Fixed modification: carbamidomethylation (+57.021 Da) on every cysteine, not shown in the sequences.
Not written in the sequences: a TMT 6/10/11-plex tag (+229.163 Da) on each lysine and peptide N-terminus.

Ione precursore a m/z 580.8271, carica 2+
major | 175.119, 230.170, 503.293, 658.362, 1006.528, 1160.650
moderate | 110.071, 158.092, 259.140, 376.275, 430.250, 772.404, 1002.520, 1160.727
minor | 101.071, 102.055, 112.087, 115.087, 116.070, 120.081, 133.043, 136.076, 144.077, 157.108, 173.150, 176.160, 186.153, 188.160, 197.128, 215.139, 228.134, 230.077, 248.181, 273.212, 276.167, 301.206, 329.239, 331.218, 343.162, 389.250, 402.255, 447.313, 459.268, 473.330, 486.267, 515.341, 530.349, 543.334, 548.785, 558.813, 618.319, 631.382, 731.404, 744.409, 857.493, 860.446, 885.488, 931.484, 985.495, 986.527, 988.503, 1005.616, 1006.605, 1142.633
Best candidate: AQ[Deamidated]IDNLTR 0.99
Theoretical neutral mass: 1159.6400 Da
Precursor error: -0.3 ppm
Source protein: Desmoplakin (DSP, P15924)
Neutral mass: 1159.640 Da
Order taken from the database: none
Explained peaks: 112.09 = R-NH3 immonium, 157.11 = y1-H2O, 158.09 = y1-NH3, 175.12 = y1, 230.17 = cleaved tag, 259.14 = y2-NH3, 273.21 = a1, 276.17 = y2, 301.21 = b1, 343.16 = int IDN, 389.25 = y3, 402.26 = a2, 430.25 = b2, 486.27 = y4-NH3, 503.29 = y4, 515.34 = a3, 543.33 = b3, 618.32 = y5, 658.36 = b4, 731.40 = y6, 744.41 = a5, 772.40 = b5, 857.49 = a6, 860.45 = y7, 885.49 = b6, 986.53 = b7, 1160.65 = precursor

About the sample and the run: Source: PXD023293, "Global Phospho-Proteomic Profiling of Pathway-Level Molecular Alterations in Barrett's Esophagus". The sample comes from Homo sapiens. Conditions of this sample: material: esophageal biopsy; multiplexed: Barrett's esophagus, paired adjacent normal and non-Barrett's control biopsies. Peptides were produced with trypsin as the protease. The instrument used was Q Exactive HF-X. The software merged each recognised isotope cluster into one peak at charge 1.